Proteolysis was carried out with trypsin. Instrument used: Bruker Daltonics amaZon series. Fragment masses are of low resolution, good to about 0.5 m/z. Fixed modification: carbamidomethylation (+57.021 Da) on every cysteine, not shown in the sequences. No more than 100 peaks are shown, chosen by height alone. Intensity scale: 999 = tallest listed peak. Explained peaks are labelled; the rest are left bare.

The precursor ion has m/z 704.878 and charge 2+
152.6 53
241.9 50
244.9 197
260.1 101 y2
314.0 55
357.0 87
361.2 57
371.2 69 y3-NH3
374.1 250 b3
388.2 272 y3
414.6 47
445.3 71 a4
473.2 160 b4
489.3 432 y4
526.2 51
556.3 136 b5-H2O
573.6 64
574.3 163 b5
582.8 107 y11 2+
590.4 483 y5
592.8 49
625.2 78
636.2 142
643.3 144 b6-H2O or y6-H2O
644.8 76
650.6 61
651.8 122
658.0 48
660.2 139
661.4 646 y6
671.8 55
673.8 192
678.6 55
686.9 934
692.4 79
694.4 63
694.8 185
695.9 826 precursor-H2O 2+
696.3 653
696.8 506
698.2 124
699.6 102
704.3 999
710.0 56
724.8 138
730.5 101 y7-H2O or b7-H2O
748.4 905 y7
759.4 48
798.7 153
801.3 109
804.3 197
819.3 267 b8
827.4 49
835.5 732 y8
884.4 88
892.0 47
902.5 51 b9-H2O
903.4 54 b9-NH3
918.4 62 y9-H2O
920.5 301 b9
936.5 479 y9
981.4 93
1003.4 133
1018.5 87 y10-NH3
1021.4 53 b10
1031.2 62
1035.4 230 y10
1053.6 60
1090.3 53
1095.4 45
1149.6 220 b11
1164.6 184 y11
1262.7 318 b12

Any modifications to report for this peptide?
No modification to report.

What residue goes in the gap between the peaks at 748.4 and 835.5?
The gap equals 87.1 and corresponds to serine (S), which has a residue mass of 87.0.

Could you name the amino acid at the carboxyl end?
Lysine (K).

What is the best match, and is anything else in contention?
1) MLEVTSSATTQLK 0.99

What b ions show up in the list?
b3, b4, b5, b8, b9, b10, b11 and b12.

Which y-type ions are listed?
y2, y3, y4, y5, y6, y7, y8, y9, y10 and y11.